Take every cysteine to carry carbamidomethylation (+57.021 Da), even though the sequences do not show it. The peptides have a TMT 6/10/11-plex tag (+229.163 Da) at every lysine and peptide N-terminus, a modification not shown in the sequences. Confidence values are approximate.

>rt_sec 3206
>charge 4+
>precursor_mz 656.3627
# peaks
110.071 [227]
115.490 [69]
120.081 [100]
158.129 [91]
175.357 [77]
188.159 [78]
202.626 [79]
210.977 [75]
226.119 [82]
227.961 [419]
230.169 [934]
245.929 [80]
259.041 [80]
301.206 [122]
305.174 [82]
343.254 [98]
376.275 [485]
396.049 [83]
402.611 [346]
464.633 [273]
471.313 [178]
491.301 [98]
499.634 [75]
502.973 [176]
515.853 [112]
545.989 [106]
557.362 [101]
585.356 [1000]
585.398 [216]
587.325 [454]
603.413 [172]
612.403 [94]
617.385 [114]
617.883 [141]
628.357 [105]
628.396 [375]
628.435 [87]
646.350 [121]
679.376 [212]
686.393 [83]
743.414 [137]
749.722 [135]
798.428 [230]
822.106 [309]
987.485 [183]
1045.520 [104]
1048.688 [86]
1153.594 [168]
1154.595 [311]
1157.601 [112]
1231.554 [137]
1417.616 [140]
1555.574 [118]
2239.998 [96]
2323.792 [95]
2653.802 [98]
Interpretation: IEDVGEDEDADKKDK
Certainty: 99%
Modifications: only the fixed ones
Theoretical neutral mass: 2621.4207 Da
Precursor error: +0.4 ppm
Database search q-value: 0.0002
From protein: Heat shock protein 83 (Hsp83, P02828)
Measured neutral mass: 2621.422 Da
Stretches of unproven order: E2-D3, E6-D7, A10-D11
Matched peaks: 230.169 is tag ion | 343.254 is b1 | 376.275 is y1 | 402.611 is y4 3+ | 464.633 is y6 3+ | 491.301 is y2 | 502.973 is y7 3+ | 545.989 is y8 3+ | 587.325 is b3 | 603.413 is y4 2+ | 646.350 is y11 3+ | 679.376 is y12 3+ | 686.393 is b4 | 743.414 is b5 | 749.722 is b14 3+ | 987.485 is b7 | 1231.554 is b9 | 1417.616 is b11

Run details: The sample under study is from Drosophila melanogaster. 18-24 h embryos lysed in NP40 buffer; anti-HA magnetic bead IP; methanol/chloroform precipitation, trypsin digestion, TMT10plex labelling, pooled; MudPIT (C18/SCX) nanoLC-MS/MS with data-dependent HCD on Orbitrap. Experimental condition: material: embryos; time: 18-24 h after egg laying; extract: anti-HA immunoprecipitation; mixed conditions: BRWD3-HA IP and Oregon-R control IP, 3 replicates each. enzyme=trypsin. Peptides were fragmented with HCD and the spectra were recorded on Orbitrap Fusion.